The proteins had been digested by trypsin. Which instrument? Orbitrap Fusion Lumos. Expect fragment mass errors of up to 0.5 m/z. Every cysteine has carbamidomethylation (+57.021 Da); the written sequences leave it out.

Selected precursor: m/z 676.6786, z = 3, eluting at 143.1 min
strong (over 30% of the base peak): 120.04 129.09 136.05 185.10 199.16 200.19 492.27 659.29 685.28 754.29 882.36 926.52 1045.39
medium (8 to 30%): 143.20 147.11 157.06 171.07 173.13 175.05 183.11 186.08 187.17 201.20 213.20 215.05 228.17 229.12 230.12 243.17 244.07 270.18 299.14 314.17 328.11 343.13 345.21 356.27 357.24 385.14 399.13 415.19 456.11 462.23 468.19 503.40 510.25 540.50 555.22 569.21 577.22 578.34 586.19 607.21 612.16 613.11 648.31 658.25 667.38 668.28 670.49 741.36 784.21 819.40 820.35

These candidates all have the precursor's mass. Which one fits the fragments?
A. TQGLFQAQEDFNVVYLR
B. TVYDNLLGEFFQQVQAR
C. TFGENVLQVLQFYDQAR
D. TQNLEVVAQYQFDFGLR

D fits best. Looking at matched b and y ions, we get 4 for A, 5 for B, 3 for C and 12 for D.

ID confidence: near certain
Peak labels: 175.05 y1; 345.21 y3; 492.27 y4; 607.21 y5; 754.29 y6; 882.36 y7; 1045.39 y8; 230.12 b2; 586.19 b5; 685.28 b6; 157.06 y1-H2O; 270.18 y2-H2O; 328.11 y3-NH3; 569.21 b5-NH3; 120.04 Imm-F; 136.05 Imm-Y